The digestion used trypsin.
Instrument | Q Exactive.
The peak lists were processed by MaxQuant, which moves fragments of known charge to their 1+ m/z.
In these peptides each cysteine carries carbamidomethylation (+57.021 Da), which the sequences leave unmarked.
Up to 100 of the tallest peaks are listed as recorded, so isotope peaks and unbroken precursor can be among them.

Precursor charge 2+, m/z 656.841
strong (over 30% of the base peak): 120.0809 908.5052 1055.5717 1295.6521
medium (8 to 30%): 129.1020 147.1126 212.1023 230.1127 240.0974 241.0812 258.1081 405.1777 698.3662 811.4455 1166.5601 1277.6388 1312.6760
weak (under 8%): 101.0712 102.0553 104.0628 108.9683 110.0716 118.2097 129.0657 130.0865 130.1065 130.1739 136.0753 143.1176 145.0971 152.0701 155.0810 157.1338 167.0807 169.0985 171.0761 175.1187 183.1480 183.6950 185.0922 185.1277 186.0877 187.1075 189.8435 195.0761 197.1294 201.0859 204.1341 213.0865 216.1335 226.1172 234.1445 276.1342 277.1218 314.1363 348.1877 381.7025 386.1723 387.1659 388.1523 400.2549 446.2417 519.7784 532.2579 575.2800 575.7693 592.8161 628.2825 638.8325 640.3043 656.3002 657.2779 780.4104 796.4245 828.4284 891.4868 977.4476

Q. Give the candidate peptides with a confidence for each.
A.
1) QEFPLGRHNSK (near certain)

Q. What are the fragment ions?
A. 101.0712 = a1 | 102.0553 = E immonium | 110.0716 = H immonium | 120.0809 = F immonium | 129.1020 = y1-18 | 130.0865 = y1-17 | 130.1065 = y1-18 isotope | 147.1126 = y1 | 216.1335 = y2-18 | 230.1127 = a2 | 234.1445 = y2 | 240.0974 = b2-18 | 241.0812 = b2-17 | 258.1081 = b2 | 348.1877 = y3 | 387.1659 = b3-18 | 388.1523 = b3-17 | 405.1777 = b3 | 446.2417 = y8-17(2+) | 519.7784 = y9-17(2+) | 575.2800 = b10-17(2+) | 592.8161 = y10(2+) | 698.3662 = y6 | 811.4455 = y7 | 828.4284 = b7 | 891.4868 = y8-17 | 908.5052 = y8 | 1055.5717 = y9 | 1166.5601 = b10 | 1312.6760 = parent

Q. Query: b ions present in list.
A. b2, b3, b7 and b10.

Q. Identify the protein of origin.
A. Matrilin-1 (matn1, A5WWJ4), residues 318 to 328.

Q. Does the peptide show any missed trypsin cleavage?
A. Missed sites: 1, after R7.